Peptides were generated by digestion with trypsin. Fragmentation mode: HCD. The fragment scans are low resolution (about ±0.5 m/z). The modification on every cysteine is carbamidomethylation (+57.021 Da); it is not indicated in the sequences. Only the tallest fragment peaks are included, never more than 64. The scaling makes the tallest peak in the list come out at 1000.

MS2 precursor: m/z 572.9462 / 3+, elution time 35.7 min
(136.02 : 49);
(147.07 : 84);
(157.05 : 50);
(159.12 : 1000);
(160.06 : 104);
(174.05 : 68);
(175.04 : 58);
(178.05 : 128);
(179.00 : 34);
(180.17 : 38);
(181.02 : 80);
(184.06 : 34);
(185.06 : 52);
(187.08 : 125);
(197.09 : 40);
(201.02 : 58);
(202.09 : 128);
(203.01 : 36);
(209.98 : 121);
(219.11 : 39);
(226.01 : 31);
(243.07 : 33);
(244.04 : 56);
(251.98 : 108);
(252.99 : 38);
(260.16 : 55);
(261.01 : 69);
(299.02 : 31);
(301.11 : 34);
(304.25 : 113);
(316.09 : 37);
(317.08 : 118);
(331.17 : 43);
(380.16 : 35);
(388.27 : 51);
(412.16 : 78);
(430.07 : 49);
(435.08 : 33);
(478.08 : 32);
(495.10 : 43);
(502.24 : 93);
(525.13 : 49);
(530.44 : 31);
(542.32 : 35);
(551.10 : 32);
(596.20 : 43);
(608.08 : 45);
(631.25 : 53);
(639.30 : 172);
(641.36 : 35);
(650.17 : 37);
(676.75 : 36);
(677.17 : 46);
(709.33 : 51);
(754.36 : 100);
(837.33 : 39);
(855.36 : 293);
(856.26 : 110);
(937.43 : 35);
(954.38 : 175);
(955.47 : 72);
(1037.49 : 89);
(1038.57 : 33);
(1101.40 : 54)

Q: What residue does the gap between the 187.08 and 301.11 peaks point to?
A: The two peaks differ by 114.03; this matches asparagine (N), residue mass 114.04.

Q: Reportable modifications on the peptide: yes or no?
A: Yes. Modification(s): oxidation on M7.

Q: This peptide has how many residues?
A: 16 amino acid residues.

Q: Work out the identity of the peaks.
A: {"y1": 147.07, "a2": 159.12, "b2": 187.08, "b5^2 or y5^2": 251.98, "y2": 260.16, "b3": 301.11, "y3": 331.17, "y5": 502.24, "y6": 639.30, "y7": 754.36, "y8-H2O": 837.33, "y8": 855.36, "y8 isotope": 856.26, "y9-NH3": 937.43, "y9": 954.38, "y9 isotope": 955.47, "y10": 1101.40}

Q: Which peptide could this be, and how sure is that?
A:
- SVNSDLM[Oxidation]VTDHNGAIK (confidence 99%)

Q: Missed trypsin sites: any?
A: No.

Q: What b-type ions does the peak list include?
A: b2 and b3.

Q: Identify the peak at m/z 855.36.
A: m/z 855.36: y8, the last 8 residues (TDHNGAIK), charge 1+.

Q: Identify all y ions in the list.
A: y1, y2, y3, y5, y6, y7, y8, y9 and y10.